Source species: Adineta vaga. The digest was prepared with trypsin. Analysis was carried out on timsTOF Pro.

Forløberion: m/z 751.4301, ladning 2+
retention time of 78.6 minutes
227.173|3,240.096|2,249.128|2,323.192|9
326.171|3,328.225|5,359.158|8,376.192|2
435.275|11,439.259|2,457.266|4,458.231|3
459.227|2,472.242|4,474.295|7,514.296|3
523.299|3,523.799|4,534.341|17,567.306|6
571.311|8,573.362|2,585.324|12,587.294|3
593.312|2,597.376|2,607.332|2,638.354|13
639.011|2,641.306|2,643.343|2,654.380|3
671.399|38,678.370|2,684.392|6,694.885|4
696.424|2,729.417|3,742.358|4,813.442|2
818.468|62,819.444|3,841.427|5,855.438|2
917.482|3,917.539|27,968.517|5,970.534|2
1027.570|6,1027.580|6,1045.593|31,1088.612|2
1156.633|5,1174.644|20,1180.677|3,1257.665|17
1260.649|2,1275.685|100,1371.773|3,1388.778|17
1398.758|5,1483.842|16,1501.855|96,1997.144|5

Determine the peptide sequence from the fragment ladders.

With a charge of 2+, the precursor at m/z 751.4301 amounts to 1500.846 Da as a neutral molecule.

y ions: C-terminus first, starting mass water plus a proton (19.018):
y? 435.275: +416.257 = a gap, left open
y? 534.341: +99.066 = V
y? 671.399: +137.058 = H
y? 818.468: +147.069 = F
y? 917.539: +99.071 = V
y? 1045.593: +128.054 = Q
y? 1174.644: +129.051 = E
y? 1275.685: +101.041 = T
y? 1388.778: +113.093 = L/I
From the last y ion to the intact peptide (MH+): 113.07 = L/I

Take a proton (1.007) as the start and read the b series from the N-terminus:
b2 227.173: +226.166 = perhaps L/I + L/I
b3 328.225: +101.052 = T
b4 457.266: +129.041 = E
b5 585.324: +128.058 = Q
b6 684.392: +99.068 = V
b8 968.517: +284.125 = tentatively F + H, order unknown
b10 1180.677: +212.160 = tentatively L/I + V, order unknown
What is left from the last b ion to MH+ less water: 303.17 = tentatively F + R, order unknown

Joining the ladders at b 1180.677 and y 435.275: 113.09 = L/I

These singly charged ions give only part of the sequence: LLTEQVFHVL<303.17>. Any L could be I.

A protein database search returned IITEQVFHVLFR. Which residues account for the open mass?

- FR: calculated 303.170, observed 303.17
The whole peptide comes to 1500.845 Da, against 1500.846 measured.

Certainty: confident, 99%
Matched peaks: 435.275 [y3] | 534.341 [y4] | 671.399 [y5] | 818.468 [y6] | 917.539 [y7] | 1045.593 [y8] | 523.299 [y8(2+)] | 1174.644 [y9] | 1275.685 [y10] | 638.354 [y10(2+)] | 1388.778 [y11] | 694.885 [y11(2+)] | 227.173 [b2] | 328.225 [b3] | 457.266 [b4] | 585.324 [b5] | 684.392 [b6] | 968.517 [b8] | 1180.677 [b10] | 654.380 [y5-NH3] | 1156.633 [y9-H2O] | 1257.665 [y10-H2O] | 439.259 [b4-H2O] | 567.306 [b5-H2O] | 813.442 [b7-H2O] | 1501.855 [prec] | 359.158 [internal TEQ] | 472.242 [internal ITEQ]